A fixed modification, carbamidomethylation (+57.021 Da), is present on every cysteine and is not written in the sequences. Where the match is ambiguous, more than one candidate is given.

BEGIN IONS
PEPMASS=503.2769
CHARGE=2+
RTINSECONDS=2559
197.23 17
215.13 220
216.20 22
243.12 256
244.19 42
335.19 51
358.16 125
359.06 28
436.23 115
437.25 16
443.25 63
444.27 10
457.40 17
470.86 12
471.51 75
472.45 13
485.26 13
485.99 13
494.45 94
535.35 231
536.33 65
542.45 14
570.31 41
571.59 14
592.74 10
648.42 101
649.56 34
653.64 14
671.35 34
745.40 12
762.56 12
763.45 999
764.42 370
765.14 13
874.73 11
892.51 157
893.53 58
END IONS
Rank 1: IEDIVTSTK
Reliability: 0.99
PTMs: none | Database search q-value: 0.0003
Peak labels:
* 335.19 = y3 +STK
* 436.23 = y4 +T
* 535.35 = y5 +V
* 648.42 = y6 +I
* 763.45 = y7 +D
* 892.51 = y8 +E
* 243.12 = b2 +IE
* 358.16 = b3 +D
* 570.31 = b5 +IV
* 671.35 = b6 +T
* 215.13 = a2
* 443.25 = a4
* 494.45 = parent-H2O^2
* 359.06 = b3 13C
* 437.25 = y4 13C
* 536.33 = y5 13C
* 649.56 = y6 13C
* 764.42 = y7 13C
* 893.53 = y8 13C

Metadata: The sample was taken from Thermaerobacillus caldiproteolyticus. Sample details: strain: 1A02591; material: culture supernatant (secretome); medium: casein medium (0.3% casein, 0.2% yeast extract, artificial seawater, pH 7.5); time: 12 h growth at 55°C; extract: TCA/acetone precipitated proteins, trypsin digest; genome: JAEILW000000000. Digestion protease: trypsin. Instrument: LTQ Orbitrap Elite (fragmentation by CID). MS2 resolution: low (0.5 m/z tolerance).